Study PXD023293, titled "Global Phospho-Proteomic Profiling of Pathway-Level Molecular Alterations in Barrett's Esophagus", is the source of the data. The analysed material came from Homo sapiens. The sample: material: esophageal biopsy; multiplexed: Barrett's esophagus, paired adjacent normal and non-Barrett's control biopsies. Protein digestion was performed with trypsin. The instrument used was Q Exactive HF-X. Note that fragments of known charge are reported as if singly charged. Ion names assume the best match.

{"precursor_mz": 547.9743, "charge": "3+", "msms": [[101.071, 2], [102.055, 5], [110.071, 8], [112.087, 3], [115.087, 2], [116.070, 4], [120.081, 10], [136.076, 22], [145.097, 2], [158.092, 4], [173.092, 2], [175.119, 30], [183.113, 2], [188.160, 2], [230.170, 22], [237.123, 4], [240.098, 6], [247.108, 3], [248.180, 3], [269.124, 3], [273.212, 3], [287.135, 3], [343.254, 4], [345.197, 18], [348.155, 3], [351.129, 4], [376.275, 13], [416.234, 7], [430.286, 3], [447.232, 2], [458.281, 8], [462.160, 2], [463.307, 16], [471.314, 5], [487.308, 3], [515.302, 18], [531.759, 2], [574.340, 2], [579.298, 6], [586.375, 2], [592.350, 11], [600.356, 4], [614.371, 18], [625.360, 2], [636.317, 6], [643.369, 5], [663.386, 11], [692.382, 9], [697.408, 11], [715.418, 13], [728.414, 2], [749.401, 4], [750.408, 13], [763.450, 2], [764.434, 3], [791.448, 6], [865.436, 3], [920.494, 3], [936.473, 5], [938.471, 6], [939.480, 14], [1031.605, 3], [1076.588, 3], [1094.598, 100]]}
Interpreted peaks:
376.275	y1
463.307	y2
592.350	y3
663.386	y4
764.434	y5
345.197	b1
416.234	b2
515.302	b3
614.371	b4
715.418	b5
574.340	y3-18
697.408	b5-18
487.308	a3
586.375	a4
102.055	imm E
136.076	imm Y
230.170	tag ion
Top candidate: [TMT6plex]-DAVVTYTAESK[TMT6plex]
Estimated confidence: 99%
Could also be: nothing close
Modifications: a TMT 6/10/11-plex tag on the N-terminus and a TMT 6/10/11-plex tag on K11 | Precursor error: -1.0 ppm | Cleavages seen: 10 of 10 | Protein's organism: Homo sapiens